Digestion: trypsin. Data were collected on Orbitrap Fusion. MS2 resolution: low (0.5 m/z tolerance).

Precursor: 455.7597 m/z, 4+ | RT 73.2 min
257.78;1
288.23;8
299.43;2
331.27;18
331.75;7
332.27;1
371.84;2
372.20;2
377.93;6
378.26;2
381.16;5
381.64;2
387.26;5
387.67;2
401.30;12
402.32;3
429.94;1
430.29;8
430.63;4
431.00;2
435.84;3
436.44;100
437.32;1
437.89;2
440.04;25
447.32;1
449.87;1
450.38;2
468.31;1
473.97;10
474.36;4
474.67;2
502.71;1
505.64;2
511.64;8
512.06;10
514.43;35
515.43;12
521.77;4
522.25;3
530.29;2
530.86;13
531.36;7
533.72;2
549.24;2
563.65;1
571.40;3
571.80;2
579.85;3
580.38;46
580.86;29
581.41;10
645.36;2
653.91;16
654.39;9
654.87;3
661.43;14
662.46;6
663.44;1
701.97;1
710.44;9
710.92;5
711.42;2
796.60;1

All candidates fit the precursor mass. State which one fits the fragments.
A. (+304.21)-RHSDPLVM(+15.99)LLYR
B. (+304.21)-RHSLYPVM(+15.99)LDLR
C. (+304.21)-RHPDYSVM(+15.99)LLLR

Answer C: (+304.21)-RHPDYSVM(+15.99)LLLR.

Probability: 99%
Explained peaks: 288.23 -> y2 | 331.27 -> y5 2+ | 401.30 -> y3 | 402.32 -> y3 13C | 436.44 -> b8 3+ | 473.97 -> b9 3+ | 514.43 -> y4 | 515.43 -> y4 13C | 530.86 -> b6 2+ | 580.38 -> b7 2+ | 653.91 -> b8 2+ | 661.43 -> y5 | 662.46 -> y5 13C | 710.44 -> b9 2+